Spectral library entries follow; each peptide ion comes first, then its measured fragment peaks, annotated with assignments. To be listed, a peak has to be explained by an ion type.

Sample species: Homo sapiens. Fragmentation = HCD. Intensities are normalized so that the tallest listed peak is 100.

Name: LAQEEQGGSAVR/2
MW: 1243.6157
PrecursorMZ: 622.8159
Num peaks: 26
157.134 34 a2
175.119 28 y1
185.128 24 b2
200.103 21 internal AQ
230.113 27 internal QE-CO
240.098 13 internal QE-H2O
258.108 23 internal QE
313.187 20 b3
329.145 11 internal AQE
345.224 10 y3
369.141 12 internal QEE-H2O
387.151 13 internal QEE
432.255 13 y4
489.278 20 y5
521.749 45 y10-H2O^2
546.299 100 y6
657.331 22 y7-NH3
674.358 72 y7
785.393 9 y8-H2O
803.400 83 y8
914.431 11 y9-H2O
932.442 88 y9
1042.490 6 y10-H2O
1043.472 25 y10-NH3
1060.501 32 y10
1131.537 24 y11
Assignment confidence: 99%

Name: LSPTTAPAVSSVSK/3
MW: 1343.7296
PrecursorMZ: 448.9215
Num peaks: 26
129.104 22 y1-H2O
141.104 19 internal AP-CO
147.115 13 y1
169.100 28 internal AP
171.115 26 internal AV
173.131 34 a2
181.100 14 internal PT-H2O
185.095 11 internal SP
199.110 18 internal PT
201.127 25 b2
216.138 11 y2-H2O
234.148 48 y2
268.169 10 internal PAV
333.219 15 y3
371.197 25 internal PTTA
387.728 31 y8^2
420.250 26 y4
482.269 11 b5-H2O
507.285 100 y5
539.290 24 internal PTTAPA
553.307 20 b6-H2O
571.316 18 b6
606.355 63 y6
677.392 53 y7
774.447 62 y8
946.535 16 y10
Assignment confidence: 99%

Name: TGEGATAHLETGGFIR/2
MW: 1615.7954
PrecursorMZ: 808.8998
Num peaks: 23
110.072 34 imm. H
120.081 25 imm. F
159.077 19 b2
175.119 41 y1
251.150 17 internal HL
258.108 15 internal EGA
499.216 13 b6-H2O
515.278 39 y9^2
549.315 17 y5
570.249 16 b7-H2O
601.315 15 y11^2
650.364 40 y6
665.351 33 y13^2
697.326 19 a8
725.320 23 b8
758.384 16 y15^2
779.404 72 y7
799.901 30 precursor-H2O^2
838.402 15 b9
892.489 98 y8
1029.547 100 y9
1100.586 62 y10
1201.631 51 y11
Assignment confidence: 90%